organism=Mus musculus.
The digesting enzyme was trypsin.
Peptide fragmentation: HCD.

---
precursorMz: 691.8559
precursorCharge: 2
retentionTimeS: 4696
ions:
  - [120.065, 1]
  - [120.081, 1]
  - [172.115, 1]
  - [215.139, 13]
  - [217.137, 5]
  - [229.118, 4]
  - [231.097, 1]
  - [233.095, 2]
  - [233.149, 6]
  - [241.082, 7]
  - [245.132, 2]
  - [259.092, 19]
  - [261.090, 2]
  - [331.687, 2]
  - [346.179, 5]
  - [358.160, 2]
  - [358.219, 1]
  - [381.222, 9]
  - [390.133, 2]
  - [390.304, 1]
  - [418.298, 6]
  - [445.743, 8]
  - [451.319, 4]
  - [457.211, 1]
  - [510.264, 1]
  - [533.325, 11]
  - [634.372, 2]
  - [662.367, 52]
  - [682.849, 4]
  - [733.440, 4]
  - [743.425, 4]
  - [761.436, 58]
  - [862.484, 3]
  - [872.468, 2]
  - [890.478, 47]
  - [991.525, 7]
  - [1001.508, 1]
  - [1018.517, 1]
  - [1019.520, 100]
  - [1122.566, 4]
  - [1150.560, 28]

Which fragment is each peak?
y(1) (120.065) | y(2)-H2O (215.139) | internal-ML-CO (217.137) | internal-EV (229.118) | internal-EE-CO (231.097) | internal-EM-CO (233.095) | y(2) (233.149) | internal-EE-H2O (241.082) | internal-ML (245.132) | internal-EE (259.092) | internal-EM (261.090) | y(3)-H2O (346.179) | internal-EVE (358.160) | internal-EEM (390.133) | a(1) (390.304) | b(1) (418.298) | b(2) (533.325) | a(3) (634.372) | b(3) (662.367) | precursor-H2O++ (682.849) | a(4) (733.440) | b(4)-H2O (743.425) | b(4) (761.436) | a(5) (862.484) | b(5)-H2O (872.468) | b(5) (890.478) | a(6) (991.525) | b(6)-H2O (1001.508) | b(6) (1019.520) | a(7) (1122.566) | b(7) (1150.560)

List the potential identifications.
[TMTpro]-IDEVEEMLT 99%